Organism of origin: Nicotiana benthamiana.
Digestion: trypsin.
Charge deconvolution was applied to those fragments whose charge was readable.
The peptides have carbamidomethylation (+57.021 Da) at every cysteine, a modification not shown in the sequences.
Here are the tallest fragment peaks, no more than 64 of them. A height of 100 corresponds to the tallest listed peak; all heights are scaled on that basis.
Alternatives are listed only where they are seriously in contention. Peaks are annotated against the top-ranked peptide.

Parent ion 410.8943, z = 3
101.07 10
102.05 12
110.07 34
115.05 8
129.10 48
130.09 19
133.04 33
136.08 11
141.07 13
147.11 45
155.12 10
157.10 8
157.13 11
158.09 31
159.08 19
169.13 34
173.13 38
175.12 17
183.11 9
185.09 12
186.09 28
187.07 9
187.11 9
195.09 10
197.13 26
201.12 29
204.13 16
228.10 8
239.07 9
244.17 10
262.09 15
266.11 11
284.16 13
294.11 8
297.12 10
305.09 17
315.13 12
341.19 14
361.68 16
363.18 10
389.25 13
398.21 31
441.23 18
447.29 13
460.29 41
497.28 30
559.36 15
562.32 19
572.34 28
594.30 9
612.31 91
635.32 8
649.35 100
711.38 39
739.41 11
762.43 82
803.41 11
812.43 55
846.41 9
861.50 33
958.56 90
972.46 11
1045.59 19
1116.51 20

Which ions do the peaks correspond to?
y1 at 147.11; y4 at 447.29; y5 at 562.32; y6 at 649.35; y7 at 762.43; y8 at 861.50; y9 at 958.56; y10 at 1045.59; b2 at 186.09; y1-H2O at 129.10; y1-NH3 at 130.09; a2 at 158.09; SPV internal at 284.16

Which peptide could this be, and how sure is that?
NASPVISDATKK (99%)